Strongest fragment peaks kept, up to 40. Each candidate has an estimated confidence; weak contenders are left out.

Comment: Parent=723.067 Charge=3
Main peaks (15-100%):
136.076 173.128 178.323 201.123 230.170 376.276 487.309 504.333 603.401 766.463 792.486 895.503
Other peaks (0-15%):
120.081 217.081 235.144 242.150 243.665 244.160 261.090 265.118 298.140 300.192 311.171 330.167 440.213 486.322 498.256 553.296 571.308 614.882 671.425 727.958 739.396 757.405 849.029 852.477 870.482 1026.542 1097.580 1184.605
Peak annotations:
- 376.276: y1 +K(+229.16)
- 504.333: y2 +Q
- 603.401: y3 +V
- 766.463: y4 +Y
- 895.503: y5 +E
- 1026.542: y6 +M
- 1097.580: y7 +A
- 1184.605: y8 +S
- 201.123: b2 +SI
- 300.192: b3 +V
- 757.405: b8
- 870.482: b9 +L
- 486.322: y2-H2O
- 487.309: y2-NH3
- 244.160: y2-NH3^2
- 498.256: b5-H2O
- 739.396: b8-H2O
- 852.477: b9-H2O
- 173.128: a2
- 217.081: internal SE
- 242.150: internal LAG
- 261.090: internal ME
- 330.167: internal SEL
- 136.076: Imm-Y
- 230.170: tag ion
Candidate sequences:
* SIVSELAGLLSAMEYVQK(+229.16): 0.99
PTMs: a TMT 6/10/11-plex tag on K18
Formula: C94[13C]4H164N21[15N]O30S
Theoretical neutral mass: 2166.1809 Da
Intensity explained: 82%
Backbone bonds with an ion: 12 of 17
Protein match: Signal transducer and activator of transcription 3 (STAT3, P40763)
Location: 216-233
Species: Homo sapiens

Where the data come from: The sample was sourced from Homo sapiens. Experimental condition: material: cultured cells. The protease here was trypsin. Which instrument and fragmentation? Orbitrap Fusion Lumos and HCD.